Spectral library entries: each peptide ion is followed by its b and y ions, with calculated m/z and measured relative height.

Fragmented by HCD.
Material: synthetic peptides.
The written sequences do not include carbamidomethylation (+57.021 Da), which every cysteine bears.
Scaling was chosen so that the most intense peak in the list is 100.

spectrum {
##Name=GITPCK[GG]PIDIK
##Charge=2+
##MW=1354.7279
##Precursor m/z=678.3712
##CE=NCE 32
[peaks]
[147.113, 23.0%] <y1>
[171.113, 36.0%] <b2>
[260.197, 50.0%] <y2>
[272.160, 13.0%] <b3>
[375.224, 7.0%] <y3>
[488.308, 2.0%] <y4>
[494.268, 7.0%] <y7(2+)>
[542.795, 100.0%] <y8(2+)>
[585.361, 40.0%] <y5>
[593.318, 27.0%] <y9(2+)>
[605.318, 1.0%] <b10(2+)>
[771.382, 3.0%] <b6>
[827.499, 15.0%] <y6>
[987.529, 16.0%] <y7>
[1084.582, 71.0%] <y8>
[1096.546, 2.0%] <b9>
[1185.630, 9.0%] <y9>
}

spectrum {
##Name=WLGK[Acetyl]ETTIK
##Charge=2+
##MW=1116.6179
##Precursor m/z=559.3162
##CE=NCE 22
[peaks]
[147.113, 4.0%] <y1>
[260.197, 2.0%] <y2>
[300.171, 34.0%] <b2>
[357.192, 2.0%] <b3>
[361.245, 3.0%] <y3>
[409.735, 2.0%] <y7(2+)>
[462.292, 5.0%] <y4>
[466.277, 3.0%] <y8(2+)>
[527.298, 4.0%] <b4>
[591.335, 6.0%] <y5>
[656.340, 2.0%] <b5>
[761.440, 5.0%] <y6>
[818.462, 100.0%] <y7>
[931.546, 15.0%] <y8>
[971.520, 2.0%] <b8>
}

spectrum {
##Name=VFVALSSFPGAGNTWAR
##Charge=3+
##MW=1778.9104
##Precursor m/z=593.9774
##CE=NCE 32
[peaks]
[175.119, 25.4%] <y1>
[246.156, 8.5%] <y2>
[247.144, 100.0%] <b2>
[346.213, 27.1%] <b3>
[417.250, 16.9%] <b4>
[465.233, 39.0%] <y9(2+)>
[530.334, 8.5%] <b5>
[533.283, 3.4%] <y4>
[647.326, 6.8%] <y5>
[704.347, 20.3%] <y6>
[767.394, 3.4%] <y15(2+)>
[775.385, 11.9%] <y7>
[832.406, 25.4%] <y8>
[929.459, 54.2%] <y9>
[1076.527, 3.4%] <y10>
}

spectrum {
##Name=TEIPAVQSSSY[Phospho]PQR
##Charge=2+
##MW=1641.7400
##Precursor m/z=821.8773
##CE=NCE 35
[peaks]
[175.119, 12.0%] <y1>
[231.098, 100.0%] <b2>
[344.182, 7.0%] <b3>
[400.230, 26.0%] <y3>
[441.234, 1.0%] <b4>
[643.260, 7.0%] <y4>
[650.290, 24.0%] <y11(2+)>
[730.292, 13.0%] <y5>
[817.324, 32.0%] <y6>
[904.356, 75.0%] <y7>
[1032.415, 6.0%] <y8>
[1131.483, 33.0%] <y9>
[1202.520, 23.0%] <y10>
[1299.573, 64.0%] <y11>
}

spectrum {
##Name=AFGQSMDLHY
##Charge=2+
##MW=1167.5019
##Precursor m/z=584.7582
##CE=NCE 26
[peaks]
[182.081, 26.0%] <y1>
[219.113, 37.0%] <b2>
[276.134, 8.0%] <b3>
[319.140, 14.0%] <y2>
[404.193, 46.0%] <b4>
[432.224, 10.0%] <y3>
[447.195, 4.0%] <y7(2+)>
[475.705, 5.0%] <y8(2+)>
[491.225, 3.0%] <b5>
[494.221, 2.0%] <b9(2+)>
[547.251, 8.0%] <y4>
[549.240, 19.0%] <y9(2+)>
[678.292, 14.0%] <y5>
[765.324, 53.0%] <y6>
[893.382, 7.0%] <y7>
[950.404, 100.0%] <y8>
[1097.472, 2.0%] <y9>
}

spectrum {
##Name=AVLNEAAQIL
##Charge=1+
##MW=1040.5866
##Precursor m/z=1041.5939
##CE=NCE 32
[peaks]
[171.113, 30.7%] <b2>
[284.197, 38.6%] <b3>
[398.240, 43.2%] <b4>
[527.282, 100.0%] <b5>
[598.320, 61.4%] <b6>
[669.357, 81.8%] <b7>
[797.415, 69.3%] <b8>
[910.499, 22.7%] <b9>
}